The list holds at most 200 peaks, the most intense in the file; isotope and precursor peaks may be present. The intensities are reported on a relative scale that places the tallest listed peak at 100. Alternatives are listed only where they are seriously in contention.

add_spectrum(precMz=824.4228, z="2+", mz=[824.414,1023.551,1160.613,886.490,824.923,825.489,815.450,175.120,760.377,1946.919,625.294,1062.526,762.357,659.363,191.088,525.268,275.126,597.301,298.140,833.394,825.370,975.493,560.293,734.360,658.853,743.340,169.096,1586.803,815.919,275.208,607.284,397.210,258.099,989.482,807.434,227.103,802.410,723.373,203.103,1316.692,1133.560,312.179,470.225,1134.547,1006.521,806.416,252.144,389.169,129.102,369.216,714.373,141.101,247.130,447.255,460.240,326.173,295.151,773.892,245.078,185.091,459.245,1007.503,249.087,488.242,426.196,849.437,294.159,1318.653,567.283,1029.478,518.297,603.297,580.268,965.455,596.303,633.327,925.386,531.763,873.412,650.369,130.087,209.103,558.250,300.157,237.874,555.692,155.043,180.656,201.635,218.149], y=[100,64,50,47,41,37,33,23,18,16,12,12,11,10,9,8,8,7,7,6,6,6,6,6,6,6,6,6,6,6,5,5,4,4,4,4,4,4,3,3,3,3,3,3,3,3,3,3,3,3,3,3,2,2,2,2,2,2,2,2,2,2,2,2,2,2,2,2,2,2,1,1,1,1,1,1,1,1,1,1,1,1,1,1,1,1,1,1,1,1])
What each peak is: 175.120 is y1+, 312.179 is y2+, 459.245 is y3+, 560.293 is y4+, 659.363 is y5+, 815.450 is y7+, 886.490 is y8+, 1023.551 is y9+, 1160.613 is y10+, 1316.692 is y12+, 658.853 is y12++, 723.373 is y13++, 773.892 is y14++, 203.103 is b2+, 389.169 is b4+, 488.242 is b5+, 625.294 is b6+, 762.357 is b7+, 833.394 is b8+, 989.482 is b10+, 295.151 is y2-NH3+, 1006.521 is y9-NH3+, 714.373 is y13-H2O++, 185.091 is b2-H2O+, 470.225 is b5-H2O+, 607.284 is b6-H2O+, 1318.653 is b13-H2O+, 460.240 is a5+, 597.301 is a6+, 734.360 is a7+, 815.919 is precursor-NH3++, 209.103 is HA internal, 247.130 is HH-CO internal, 275.126 is HH internal, 294.159 is GVH internal
Candidate sequences: {"TTEGVHHAGVVTFHR": 0.99}
Formula: C72H110N24O21 | Monoisotopic mass: 1646.8277 Da | Mass error: +2.0 ppm | Source protein: Polyketide cyclase / dehydrase and lipid transport (SRIMR7_39305, A0ABY3ZFH0) | Location: 76-90 | Organism: Streptomyces rimosus | Neutral mass: 1646.831 Da | Stretches of unproven order: G9-V10

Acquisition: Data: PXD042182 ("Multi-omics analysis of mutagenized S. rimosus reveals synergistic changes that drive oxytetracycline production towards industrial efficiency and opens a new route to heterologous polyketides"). The sample under study is from Streptomyces rimosus subsp. rimosus. The sample: material: cells. The enzyme used for digestion was trypsin. Instrument: Q Exactive HF. Where isotope peaks gave a fragment's charge, it was converted to its singly charged m/z.